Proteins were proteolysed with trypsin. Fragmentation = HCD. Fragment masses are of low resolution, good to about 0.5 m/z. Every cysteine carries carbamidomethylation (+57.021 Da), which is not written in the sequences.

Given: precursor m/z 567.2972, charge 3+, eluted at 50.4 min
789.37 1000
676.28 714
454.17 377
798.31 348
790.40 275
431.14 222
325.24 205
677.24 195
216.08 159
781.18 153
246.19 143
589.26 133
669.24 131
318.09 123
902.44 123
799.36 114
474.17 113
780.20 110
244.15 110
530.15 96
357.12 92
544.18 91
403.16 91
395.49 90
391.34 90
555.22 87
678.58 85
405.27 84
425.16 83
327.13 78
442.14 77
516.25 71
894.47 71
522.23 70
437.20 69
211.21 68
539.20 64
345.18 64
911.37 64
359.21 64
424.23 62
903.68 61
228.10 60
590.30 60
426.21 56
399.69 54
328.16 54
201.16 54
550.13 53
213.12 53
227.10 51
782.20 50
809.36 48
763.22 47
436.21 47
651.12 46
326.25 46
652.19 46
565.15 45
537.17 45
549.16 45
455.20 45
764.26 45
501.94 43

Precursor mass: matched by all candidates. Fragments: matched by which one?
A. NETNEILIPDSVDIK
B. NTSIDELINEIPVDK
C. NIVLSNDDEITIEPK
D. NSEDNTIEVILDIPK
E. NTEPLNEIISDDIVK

Candidate E: NTEPLNEIISDDIVK.

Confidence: 99%
Peak annotations: b2 (216.08); y2-H2O (228.10); y2 (246.19); b3-H2O (327.13); b3 (345.18); y3 (359.21); y7++ (395.49); b7++ (399.69); b4-NH3 (425.16); b4 (442.14); y4 (474.17); y9++ (516.25); b5-H2O (537.17); b5 (555.22); y5 (589.26); y5 13C (590.30); b6 (669.24); y6 (676.28); y6 13C (677.24); y12++ (678.58); y7 (789.37); y7 13C (790.40); b7 (798.31); b7 13C (799.36); y8 (902.44); b8 (911.37)